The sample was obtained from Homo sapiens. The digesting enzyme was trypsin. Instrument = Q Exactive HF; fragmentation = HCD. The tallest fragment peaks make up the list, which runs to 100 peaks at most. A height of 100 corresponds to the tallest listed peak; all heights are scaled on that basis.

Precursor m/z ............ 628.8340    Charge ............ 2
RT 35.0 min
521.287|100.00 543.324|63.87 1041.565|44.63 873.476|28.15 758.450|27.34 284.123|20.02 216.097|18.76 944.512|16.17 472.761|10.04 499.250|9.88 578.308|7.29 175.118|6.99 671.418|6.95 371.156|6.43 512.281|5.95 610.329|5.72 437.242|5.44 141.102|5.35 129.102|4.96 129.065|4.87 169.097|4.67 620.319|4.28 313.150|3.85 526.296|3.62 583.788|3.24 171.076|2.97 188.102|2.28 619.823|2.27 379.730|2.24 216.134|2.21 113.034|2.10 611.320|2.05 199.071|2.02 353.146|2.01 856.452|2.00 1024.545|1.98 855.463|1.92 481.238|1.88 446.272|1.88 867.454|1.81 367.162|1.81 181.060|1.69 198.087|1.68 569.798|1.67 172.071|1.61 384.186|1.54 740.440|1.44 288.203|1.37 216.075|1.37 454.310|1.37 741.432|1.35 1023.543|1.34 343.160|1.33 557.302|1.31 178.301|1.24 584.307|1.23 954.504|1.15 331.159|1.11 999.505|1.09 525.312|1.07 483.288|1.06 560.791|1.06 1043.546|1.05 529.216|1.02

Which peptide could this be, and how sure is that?
1. TNPADSKPGTIR, 0.99

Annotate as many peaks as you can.
ion	m/z
int. PA-CO	141.102
int. PA	169.097
y1+	175.118
a2+	188.102
b2-H2O+	198.087
b2-NH3+	199.071
b2+	216.097
int. SK	216.134
int. PAD	284.123
y2+	288.203
b3+	313.150
int. DSK	331.159
b4-NH3+	367.162
int. PADS	371.156
y7++	379.730
b4+	384.186
y8++	437.242
y4+	446.272
y9++	472.761
int. PADSK	499.250
y10-H2O++	512.281
y10++	521.287
y5-H2O+	525.312
y5-NH3+	526.296
y5+	543.324
y11-NH3++	569.798
y11++	578.308
p-H2O++	619.823
p-NH3++	620.319
y6+	671.418
y7-H2O+	740.440
y7+	758.450
y8-H2O+	855.463
y8-NH3+	856.452
y8+	873.476
y9+	944.512
y10-NH3+	1024.545
y10+	1041.565